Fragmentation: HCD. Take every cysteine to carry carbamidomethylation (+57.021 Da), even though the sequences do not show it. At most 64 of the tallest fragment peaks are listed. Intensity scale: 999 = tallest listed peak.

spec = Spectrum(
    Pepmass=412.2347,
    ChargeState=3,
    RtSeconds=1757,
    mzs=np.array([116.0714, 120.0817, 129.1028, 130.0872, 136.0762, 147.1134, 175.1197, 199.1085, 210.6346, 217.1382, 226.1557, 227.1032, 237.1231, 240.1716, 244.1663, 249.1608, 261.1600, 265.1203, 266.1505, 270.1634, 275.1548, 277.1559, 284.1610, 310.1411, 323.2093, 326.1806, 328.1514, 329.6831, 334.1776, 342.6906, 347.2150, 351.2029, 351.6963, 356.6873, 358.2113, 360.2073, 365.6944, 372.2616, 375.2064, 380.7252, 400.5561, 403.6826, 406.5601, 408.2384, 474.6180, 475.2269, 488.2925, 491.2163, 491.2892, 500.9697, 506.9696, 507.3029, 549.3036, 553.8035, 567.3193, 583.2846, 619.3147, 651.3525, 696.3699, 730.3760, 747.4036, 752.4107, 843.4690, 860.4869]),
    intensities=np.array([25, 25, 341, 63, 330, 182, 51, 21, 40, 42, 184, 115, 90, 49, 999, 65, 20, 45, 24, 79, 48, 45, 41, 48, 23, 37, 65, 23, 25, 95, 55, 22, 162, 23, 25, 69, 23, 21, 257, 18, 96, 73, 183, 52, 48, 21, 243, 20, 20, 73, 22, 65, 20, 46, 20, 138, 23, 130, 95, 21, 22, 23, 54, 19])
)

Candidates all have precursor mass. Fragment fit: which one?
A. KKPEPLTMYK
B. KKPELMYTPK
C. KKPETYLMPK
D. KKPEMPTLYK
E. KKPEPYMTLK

(C)

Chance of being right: 99%
Labelled peaks:
y1: 147.1134
y2: 244.1663
y3: 375.2064
y4: 488.2925
y5: 651.3525
y5 2+: 326.1806
y6: 752.4107
y9 2+: 553.8035
b2 2+: 129.1028
b6: 747.4036
b7: 860.4869
y1-NH3: 130.0872
y2-H2O: 226.1557
b2-NH3: 240.1716
b5-NH3: 567.3193
b5-NH3 2+: 284.1610
b6-NH3: 730.3760
b6-NH3 2+: 365.6944
b7-NH3: 843.4690
prec-NH3 3+: 406.5601
PE-CO internal: 199.1085
PE internal: 227.1032
TY-CO internal: 237.1231
YL-CO internal: 249.1608
TY internal: 265.1203
YL internal: 277.1559
PET-H2O internal: 310.1411
PET internal: 328.1514
PETY internal: 491.2163
immonium Y: 136.0762